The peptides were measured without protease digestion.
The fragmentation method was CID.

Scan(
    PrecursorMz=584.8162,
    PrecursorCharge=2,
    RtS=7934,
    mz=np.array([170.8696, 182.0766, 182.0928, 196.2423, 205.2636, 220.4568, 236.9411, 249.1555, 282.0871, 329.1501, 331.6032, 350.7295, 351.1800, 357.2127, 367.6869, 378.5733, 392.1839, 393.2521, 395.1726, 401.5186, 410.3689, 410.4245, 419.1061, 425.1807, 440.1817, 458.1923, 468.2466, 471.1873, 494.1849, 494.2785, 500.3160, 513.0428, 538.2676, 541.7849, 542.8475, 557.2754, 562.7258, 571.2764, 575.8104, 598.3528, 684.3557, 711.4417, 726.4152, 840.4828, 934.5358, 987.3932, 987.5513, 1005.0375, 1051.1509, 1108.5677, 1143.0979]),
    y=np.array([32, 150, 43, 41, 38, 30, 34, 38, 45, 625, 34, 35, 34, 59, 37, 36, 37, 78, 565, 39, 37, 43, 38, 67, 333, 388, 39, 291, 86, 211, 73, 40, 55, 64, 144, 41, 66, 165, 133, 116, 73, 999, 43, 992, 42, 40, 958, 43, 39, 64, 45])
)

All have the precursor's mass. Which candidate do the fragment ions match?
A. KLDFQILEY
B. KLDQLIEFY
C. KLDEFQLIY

The peptide is KLDQLIEFY (B).

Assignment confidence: 0.99
Ions assigned: y2 = 329.1501 | b3 = 357.2127 | y3-H2O = 440.1817 | y3 = 458.1923 | b4-NH3 = 468.2466 | b8++ = 494.2785 | y4 = 571.2764 | precursor-H2O++ = 575.8104 | b5 = 598.3528 | y5 = 684.3557 | b6 = 711.4417 | b7 = 840.4828 | b8 = 987.5513